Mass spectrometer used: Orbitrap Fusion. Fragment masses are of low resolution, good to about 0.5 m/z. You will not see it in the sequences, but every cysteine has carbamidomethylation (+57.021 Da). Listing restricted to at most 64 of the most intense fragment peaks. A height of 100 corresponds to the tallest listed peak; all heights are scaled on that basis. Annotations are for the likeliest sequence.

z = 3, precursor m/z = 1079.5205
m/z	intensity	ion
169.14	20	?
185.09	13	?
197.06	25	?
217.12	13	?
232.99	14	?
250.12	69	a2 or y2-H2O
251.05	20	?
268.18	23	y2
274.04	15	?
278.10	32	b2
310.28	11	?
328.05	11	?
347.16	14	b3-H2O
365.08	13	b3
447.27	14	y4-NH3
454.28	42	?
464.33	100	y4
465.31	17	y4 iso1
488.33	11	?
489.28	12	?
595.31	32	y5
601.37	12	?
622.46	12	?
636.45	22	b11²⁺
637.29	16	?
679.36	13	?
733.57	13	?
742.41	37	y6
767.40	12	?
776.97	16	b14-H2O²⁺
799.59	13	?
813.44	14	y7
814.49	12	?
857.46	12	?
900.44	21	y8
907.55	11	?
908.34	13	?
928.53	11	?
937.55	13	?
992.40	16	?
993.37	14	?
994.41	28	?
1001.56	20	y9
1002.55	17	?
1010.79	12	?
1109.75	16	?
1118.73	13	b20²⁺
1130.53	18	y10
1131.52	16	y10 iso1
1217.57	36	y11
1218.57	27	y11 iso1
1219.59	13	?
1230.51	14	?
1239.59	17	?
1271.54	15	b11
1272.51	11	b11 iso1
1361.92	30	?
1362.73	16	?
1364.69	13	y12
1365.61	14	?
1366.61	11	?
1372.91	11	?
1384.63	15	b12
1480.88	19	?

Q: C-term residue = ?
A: K (lysine).

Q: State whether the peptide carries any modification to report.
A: Yes, this peptide has a heavy SILAC label on K29.

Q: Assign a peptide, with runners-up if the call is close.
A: NYSEGLTMHTHIVSTSNFSETSAFMPVLK(+8) - confident, 99%

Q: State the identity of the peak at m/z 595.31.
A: m/z 595.31 is y5: the last 5 residues (MPVLK), charge 1+.

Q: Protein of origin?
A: Protein transport protein Sec31A (SEC31A, O94979), residues 1181 to 1209.

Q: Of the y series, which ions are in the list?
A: y2, y4, y5, y6, y7, y8, y9, y10, y11 and y12.